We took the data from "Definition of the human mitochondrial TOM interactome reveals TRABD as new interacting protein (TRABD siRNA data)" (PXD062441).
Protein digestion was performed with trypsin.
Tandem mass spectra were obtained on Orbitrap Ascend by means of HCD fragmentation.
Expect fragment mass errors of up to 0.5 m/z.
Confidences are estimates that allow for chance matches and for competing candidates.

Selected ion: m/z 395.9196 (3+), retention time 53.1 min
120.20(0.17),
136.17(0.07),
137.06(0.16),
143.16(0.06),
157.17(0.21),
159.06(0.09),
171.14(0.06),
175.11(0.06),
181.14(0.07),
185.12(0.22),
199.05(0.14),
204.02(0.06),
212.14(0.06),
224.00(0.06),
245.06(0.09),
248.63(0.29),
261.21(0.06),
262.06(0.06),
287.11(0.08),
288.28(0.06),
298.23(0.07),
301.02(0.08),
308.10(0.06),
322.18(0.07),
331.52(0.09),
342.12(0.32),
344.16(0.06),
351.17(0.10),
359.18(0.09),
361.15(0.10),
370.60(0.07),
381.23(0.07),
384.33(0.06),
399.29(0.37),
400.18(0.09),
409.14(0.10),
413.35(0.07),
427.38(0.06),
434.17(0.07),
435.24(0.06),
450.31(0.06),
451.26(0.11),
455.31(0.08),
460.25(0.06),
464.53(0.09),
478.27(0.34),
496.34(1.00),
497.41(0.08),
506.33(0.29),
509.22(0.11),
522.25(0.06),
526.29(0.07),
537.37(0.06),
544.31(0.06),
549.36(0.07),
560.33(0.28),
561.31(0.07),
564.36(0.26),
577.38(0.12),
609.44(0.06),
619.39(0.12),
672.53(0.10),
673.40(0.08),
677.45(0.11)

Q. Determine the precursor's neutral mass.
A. Applying (m/z − 1.00728) × 3 yields 1184.737 Da.

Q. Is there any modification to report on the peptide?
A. Yes, a heavy SILAC label on K2 and a heavy SILAC label on R10.

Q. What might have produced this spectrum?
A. VK(+8)PPFIPTIR(+10)
Posterior probability: 0.99

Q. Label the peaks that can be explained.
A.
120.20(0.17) imm. F,
136.17(0.07) ?,
137.06(0.16) ?,
143.16(0.06) ?,
157.17(0.21) ?,
159.06(0.09) ?,
171.14(0.06) ?,
175.11(0.06) ?,
181.14(0.07) ?,
185.12(0.22) y1,
199.05(0.14) ?,
204.02(0.06) ?,
212.14(0.06) ?,
224.00(0.06) ?,
245.06(0.09) ?,
248.63(0.29) y4++,
261.21(0.06) ?,
262.06(0.06) ?,
287.11(0.08) ?,
288.28(0.06) ?,
298.23(0.07) y2,
301.02(0.08) ?,
308.10(0.06) ?,
322.18(0.07) ?,
331.52(0.09) ?,
342.12(0.32) ?,
344.16(0.06) ?,
351.17(0.10) ?,
359.18(0.09) ?,
361.15(0.10) ?,
370.60(0.07) ?,
381.23(0.07) y3-H2O,
384.33(0.06) ?,
399.29(0.37) y3,
400.18(0.09) y3 isotope,
409.14(0.10) ?,
413.35(0.07) ?,
427.38(0.06) y7++,
434.17(0.07) ?,
435.24(0.06) ?,
450.31(0.06) ?,
451.26(0.11) ?,
455.31(0.08) ?,
460.25(0.06) ?,
464.53(0.09) ?,
478.27(0.34) y4-H2O,
496.34(1.00) y4,
497.41(0.08) y4 isotope,
506.33(0.29) ?,
509.22(0.11) ?,
522.25(0.06) ?,
526.29(0.07) ?,
537.37(0.06) ?,
544.31(0.06) ?,
549.36(0.07) ?,
560.33(0.28) ?,
561.31(0.07) ?,
564.36(0.26) ?,
577.38(0.12) b5,
609.44(0.06) y5,
619.39(0.12) ?,
672.53(0.10) ?,
673.40(0.08) ?,
677.45(0.11) ?

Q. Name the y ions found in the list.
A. y1, y2, y3, y4, y5 and y7.

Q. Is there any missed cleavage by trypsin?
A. None were missed.